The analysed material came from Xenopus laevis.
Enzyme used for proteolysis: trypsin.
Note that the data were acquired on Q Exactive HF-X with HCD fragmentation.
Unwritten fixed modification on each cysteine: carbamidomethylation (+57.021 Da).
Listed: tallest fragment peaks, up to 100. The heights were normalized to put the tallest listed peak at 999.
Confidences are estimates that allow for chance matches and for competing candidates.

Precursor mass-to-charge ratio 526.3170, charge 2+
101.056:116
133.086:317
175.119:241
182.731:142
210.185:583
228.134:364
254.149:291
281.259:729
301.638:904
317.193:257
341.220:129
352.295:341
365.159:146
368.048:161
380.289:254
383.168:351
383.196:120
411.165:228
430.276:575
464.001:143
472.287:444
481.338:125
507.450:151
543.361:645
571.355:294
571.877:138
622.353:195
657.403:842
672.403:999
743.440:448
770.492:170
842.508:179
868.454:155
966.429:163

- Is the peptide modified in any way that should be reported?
  Yes, specifically cyclisation to pyroglutamate on the N-terminus.

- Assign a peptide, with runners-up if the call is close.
  (-17.03)-QGILNILAAR
Conf.: 99%

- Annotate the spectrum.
  y1 (175.119), a3 (254.149), y3 (317.193), int ILN (341.220), y4 (430.276), y5 (543.361), b6 (622.353), y6 (657.403), y7 (770.492)